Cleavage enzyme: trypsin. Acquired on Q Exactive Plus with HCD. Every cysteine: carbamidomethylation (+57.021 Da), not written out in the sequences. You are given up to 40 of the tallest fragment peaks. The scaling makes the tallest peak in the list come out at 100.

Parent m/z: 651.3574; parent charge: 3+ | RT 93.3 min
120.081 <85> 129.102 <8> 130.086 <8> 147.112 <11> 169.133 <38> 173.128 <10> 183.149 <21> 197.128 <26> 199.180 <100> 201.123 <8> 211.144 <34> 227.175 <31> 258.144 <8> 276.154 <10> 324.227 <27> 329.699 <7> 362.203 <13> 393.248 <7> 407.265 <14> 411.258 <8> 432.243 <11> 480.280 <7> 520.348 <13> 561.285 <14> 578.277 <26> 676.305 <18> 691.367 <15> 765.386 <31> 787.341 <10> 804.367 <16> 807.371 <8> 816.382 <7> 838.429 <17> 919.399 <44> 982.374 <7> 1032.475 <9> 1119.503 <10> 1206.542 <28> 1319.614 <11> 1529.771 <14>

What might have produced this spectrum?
{"LIPVPLLSSLDQDEGVEK": 0.99}

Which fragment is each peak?
129.102 is y1-H2O+ | 130.086 is y1-NH3+ | 147.112 is y1+ | 169.133 is int(PV-CO) | 173.128 is int(LS-CO) | 183.149 is int(IP-CO) | 197.128 is int(PV) | 199.180 is a2+ | 201.123 is int(LS) | 211.144 is int(IP) | 227.175 is b2+ | 258.144 is y2-H2O+ | 276.154 is y2+ | 324.227 is b3+ | 407.265 is int(IPVP) | 411.258 is int(PLLS) | 432.243 is y4+ | 520.348 is b5+ | 561.285 is y5+ | 676.305 is y6+ | 765.386 is y14++ | 787.341 is y7-NH3+ | 804.367 is y7+ | 919.399 is y8+ | 1032.475 is y9+ | 1119.503 is y10+ | 1206.542 is y11+ | 1319.614 is y12+ | 1529.771 is y14+